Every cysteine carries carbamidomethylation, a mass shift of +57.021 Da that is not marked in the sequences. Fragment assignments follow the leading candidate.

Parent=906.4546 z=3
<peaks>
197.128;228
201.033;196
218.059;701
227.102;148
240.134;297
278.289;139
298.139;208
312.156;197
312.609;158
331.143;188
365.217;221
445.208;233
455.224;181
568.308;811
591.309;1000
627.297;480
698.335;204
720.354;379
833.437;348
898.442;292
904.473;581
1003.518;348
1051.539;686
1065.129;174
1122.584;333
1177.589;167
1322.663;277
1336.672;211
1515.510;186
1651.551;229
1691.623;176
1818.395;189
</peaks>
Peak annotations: 197.128 is int PV; 218.059 is b2; 227.102 is int EP; 298.139 is int PEA; 312.156 is int PVD; 331.143 is b3; 365.217 is y3; 445.208 is int PEAF; 455.224 is int PGSVN; 568.308 is int PGSVNI; 591.309 is y5; 627.297 is int PVDSVE; 720.354 is y6; 833.437 is y7; 898.442 is b9; 904.473 is y8; 1051.539 is y9; 1122.584 is y10; 1322.663 is y12
Leading candidate: GCIPGSVNIPVDSVEAAFALEPEAFK
How sure: probable, 90%
Competing matches: none found
Matched intensity: 74%
Backbone bonds with an ion: 11 of 25
Protein: Thiosulfate sulfurtransferase like domain containing 1 (tstd1, A0A671WG43)
Taxon: Sparus aurata
Precursor neutral mass: 2716.342 Da

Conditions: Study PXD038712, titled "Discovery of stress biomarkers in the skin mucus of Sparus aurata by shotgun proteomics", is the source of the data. Derived from Sparus aurata. Recorded for this sample: material: skin mucus; treatment: hypoxia. Digestion enzyme: trypsin. The peptides were measured on Q Exactive.